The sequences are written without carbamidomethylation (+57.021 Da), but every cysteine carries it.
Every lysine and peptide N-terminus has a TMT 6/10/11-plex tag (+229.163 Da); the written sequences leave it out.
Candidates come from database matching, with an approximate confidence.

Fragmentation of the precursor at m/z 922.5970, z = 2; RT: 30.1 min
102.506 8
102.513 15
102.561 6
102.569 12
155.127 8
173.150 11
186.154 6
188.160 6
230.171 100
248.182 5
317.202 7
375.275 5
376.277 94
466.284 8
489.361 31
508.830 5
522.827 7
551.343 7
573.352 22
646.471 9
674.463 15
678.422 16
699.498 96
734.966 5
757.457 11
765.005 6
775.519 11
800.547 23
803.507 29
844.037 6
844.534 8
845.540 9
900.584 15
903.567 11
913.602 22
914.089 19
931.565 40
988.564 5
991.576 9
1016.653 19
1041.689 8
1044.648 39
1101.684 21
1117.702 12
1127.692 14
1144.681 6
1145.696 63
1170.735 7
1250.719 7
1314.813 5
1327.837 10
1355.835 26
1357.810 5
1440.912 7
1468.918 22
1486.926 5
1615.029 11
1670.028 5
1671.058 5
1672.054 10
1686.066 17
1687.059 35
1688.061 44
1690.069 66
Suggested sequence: SKEQLTPLIK
Reliability: secure
Could also be: -
Modifications: only the fixed ones | Theoretical neutral mass: 1843.1751 Da | Precursor error: +2.3 ppm | Matched intensity: 62% | Backbone bonds with an ion: 8 of 9 | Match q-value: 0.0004 | Protein match: Apolipoprotein A-II (APOA2, P02652) | Position in protein: 68-77
Peak annotations: y1 at 376.277; y2 at 489.361; y4 at 699.498; y5 at 800.547; y7 at 1041.689; y8 at 1170.735; b1 at 317.202; b2 at 674.463; b3 at 803.507; b4 at 931.565; b5 at 1044.648; b5++ at 522.827; b6 at 1145.696; b6++ at 573.352; b8 at 1355.835; b8++ at 678.422; b9 at 1468.918; b9++ at 734.966; b6-H2O at 1127.692; a2 at 646.471; a4 at 903.567; a5 at 1016.653; a6 at 1117.702; a8 at 1327.837; prec-NH3++ at 914.089; intact tag at 230.171

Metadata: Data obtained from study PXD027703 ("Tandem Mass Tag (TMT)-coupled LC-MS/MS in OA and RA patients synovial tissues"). Sampled organism(s): Homo sapiens. Recorded for this sample: run type: fraction series; material: synovial tissue; mixed groups: rheumatoid arthritis pools and osteoarthritis pools; extract: high pH reversed-phase peptide fraction. Protease used: trypsin. Peptides were fragmented with HCD and the spectra were recorded on Q Exactive.